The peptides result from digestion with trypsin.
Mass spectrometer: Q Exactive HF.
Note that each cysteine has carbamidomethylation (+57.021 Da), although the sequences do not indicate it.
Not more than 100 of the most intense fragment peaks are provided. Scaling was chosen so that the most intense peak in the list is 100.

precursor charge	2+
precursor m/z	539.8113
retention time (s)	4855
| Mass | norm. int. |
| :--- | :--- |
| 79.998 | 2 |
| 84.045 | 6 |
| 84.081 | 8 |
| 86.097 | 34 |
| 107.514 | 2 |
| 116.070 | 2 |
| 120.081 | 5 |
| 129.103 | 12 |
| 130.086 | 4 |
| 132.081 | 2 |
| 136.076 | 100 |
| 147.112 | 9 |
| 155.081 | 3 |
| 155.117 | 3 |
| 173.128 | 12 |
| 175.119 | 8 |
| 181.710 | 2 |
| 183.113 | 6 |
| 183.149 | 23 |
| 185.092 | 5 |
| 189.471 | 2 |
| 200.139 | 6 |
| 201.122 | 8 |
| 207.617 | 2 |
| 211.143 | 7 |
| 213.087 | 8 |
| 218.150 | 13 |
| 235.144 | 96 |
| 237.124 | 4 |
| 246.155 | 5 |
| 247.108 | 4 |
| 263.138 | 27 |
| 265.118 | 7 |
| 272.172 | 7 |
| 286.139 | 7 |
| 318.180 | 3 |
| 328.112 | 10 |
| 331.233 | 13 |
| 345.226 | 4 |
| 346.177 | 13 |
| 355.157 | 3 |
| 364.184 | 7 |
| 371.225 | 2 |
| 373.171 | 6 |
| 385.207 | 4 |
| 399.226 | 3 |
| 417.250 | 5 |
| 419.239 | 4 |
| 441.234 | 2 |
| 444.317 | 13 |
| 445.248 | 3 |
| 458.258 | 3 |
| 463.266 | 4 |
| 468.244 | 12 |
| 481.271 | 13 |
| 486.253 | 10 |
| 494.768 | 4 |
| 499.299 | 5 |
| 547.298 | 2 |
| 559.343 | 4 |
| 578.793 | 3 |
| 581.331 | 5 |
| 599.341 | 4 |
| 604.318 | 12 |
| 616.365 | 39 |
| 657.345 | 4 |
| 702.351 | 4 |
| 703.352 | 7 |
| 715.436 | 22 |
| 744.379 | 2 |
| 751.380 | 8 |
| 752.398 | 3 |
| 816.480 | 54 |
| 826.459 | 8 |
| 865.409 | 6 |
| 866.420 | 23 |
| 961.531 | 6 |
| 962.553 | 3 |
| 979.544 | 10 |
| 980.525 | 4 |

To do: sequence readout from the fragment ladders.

The precursor is at m/z 539.8113, its charge is 2+, and its neutral mass is 1077.608 Da.

The y ladder begins at 19.018 (water plus a proton) and is read from the C-terminus:
y1 147.112: +128.094 = K
y2 218.150: +71.038 = A
y3 331.233: +113.083 = L/I
y4 444.317: +113.084 = L/I
y5 559.343: +115.026 = D
y6 616.365: +57.022 = G
y7 715.436: +99.071 = V
y8 816.480: +101.044 = T
y9 979.544: +163.064 = Y
Whole peptide (MH+) minus the last y ion: 99.07 = V

From the N-terminus, the b series, with one proton (1.007) as its origin:
b2 263.138: +262.131 = a gap consistent with V + Y
b3 364.184: +101.046 = T

The match is VYTVGDIIAK (calculated mass 1077.607 Da). The masses do not tell L from I, so that choice is not read from the ladders.

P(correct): 0.99
Marked peaks: 136.076 Y immonium, 235.144 a2, 816.480 y8, 616.365 y6, 86.097 L/I immonium, 263.138 b2, 715.436 y7, 481.271 y9-H2O 2+, 346.177 b3-H2O, 218.150 y2, 331.233 y3, 444.317 y4, 129.103 y1-H2O, 979.544 y9, 147.112 y1, 84.081 K-NH3 immonium, 201.122 y2-NH3, 286.139 GDI internal, 265.118 YT internal, 364.184 b3, 373.171 TVGD internal, 200.139 y2-H2O, 961.531 y9-H2O, 247.108 YT-H2O internal, 599.341 y6-NH3, 130.086 y1-NH3, 385.207 VGDI internal, 559.343 y5, 237.124 YT-CO internal, 445.248 b4-H2O, 399.226 GDII internal
Apparently also in the isolation window: DPDFGQFPR, 2+, precursor 539.75. Ions: 175.119 y1, 213.087 b2, 272.172 y2, 328.112 b3, 419.239 y3, 547.298 y4, 604.318 y5, 866.420 y7